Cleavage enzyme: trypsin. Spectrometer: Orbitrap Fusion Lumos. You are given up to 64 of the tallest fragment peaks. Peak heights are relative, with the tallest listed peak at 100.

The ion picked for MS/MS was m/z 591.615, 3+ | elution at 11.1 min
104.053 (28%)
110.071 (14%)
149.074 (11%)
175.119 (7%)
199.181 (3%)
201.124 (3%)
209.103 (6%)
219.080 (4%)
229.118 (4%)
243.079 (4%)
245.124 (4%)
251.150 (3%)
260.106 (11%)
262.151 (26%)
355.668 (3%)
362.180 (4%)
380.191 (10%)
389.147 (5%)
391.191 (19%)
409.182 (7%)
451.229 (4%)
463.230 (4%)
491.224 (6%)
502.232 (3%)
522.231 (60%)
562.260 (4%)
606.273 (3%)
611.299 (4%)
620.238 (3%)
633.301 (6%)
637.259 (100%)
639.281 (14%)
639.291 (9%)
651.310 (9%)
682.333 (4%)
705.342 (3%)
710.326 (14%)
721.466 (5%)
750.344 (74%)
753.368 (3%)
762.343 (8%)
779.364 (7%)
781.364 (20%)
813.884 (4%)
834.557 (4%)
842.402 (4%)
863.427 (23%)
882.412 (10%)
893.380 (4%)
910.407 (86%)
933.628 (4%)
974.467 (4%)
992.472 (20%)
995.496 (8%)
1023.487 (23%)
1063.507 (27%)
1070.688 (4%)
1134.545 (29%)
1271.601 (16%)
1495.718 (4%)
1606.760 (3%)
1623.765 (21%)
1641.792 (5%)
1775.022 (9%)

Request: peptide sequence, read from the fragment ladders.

The precursor is at m/z 591.615, its charge is 3+, and its neutral mass is 1771.823 Da.

Take water plus a proton (19.018) as the start and read the y series from the C-terminus:
y1 175.119: +156.101 = R
y2 262.151: +87.032 = S
y3 391.191: +129.040 = E
y4 522.231: +131.040 = M
y5 637.259: +115.028 = D
y6 750.344: +113.085 = L/I
y7 863.427: +113.083 = L/I
y8 992.472: +129.045 = E
y9 1063.507: +71.035 = A
y10 1134.545: +71.038 = A
y11 1271.601: +137.056 = H
y? 1641.792: +370.191 = a gap, not read here
Gap from the last y ion to MH+: 131.04 = M

b series, read from the N-terminus, beginning at a proton (1.007):
b2 260.106: +259.099 = a gap, perhaps C(+57.02) + V, or M + Q
b3 389.147: +129.041 = E
b4 502.232: +113.085 = L/I
b5 639.291: +137.059 = H
b6 710.326: +71.035 = A
b7 781.364: +71.038 = A
b8 910.407: +129.043 = E
b9 1023.487: +113.080 = L/I

From b 260.106, y 1641.792 and the neutral mass: 128.06 = Q

MQELHAAEILDMESR, calculated mass 1771.823 Da, is the peptide that was matched. The mass differences alone cannot distinguish L from I.

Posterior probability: 99%
Fragment matches: {"M immonium": 104.053, "H immonium": 110.071, "y1": 175.119, "int(LD-CO)": 201.124, "int(HA)": 209.103, "int(LD)": 229.118, "b2-NH3": 243.079, "y2-NH3": 245.124, "int(LH)": 251.150, "b2": 260.106, "y2": 262.151, "b6(2+)": 355.668, "int(ELH-H2O)": 362.180, "int(ELH)": 380.191, "b3": 389.147, "y3": 391.191, "int(HAAE)": 409.182, "int(ELHA)": 451.229, "b4": 502.232, "y4": 522.231, "a5": 611.299, "y5-NH3": 620.238, "y5": 637.259, "b5": 639.291, "a6": 682.333, "b6": 710.326, "y6": 750.344, "a7": 753.368, "b7": 781.364, "y7": 863.427, "a8": 882.412, "b8-NH3": 893.380, "b8": 910.407, "y8-H2O": 974.467, "y8": 992.472, "a9": 995.496, "b9": 1023.487, "y9": 1063.507, "y10": 1134.545, "y11": 1271.601, "y13-H2O": 1495.718, "y14-H2O": 1623.765, "y14": 1641.792}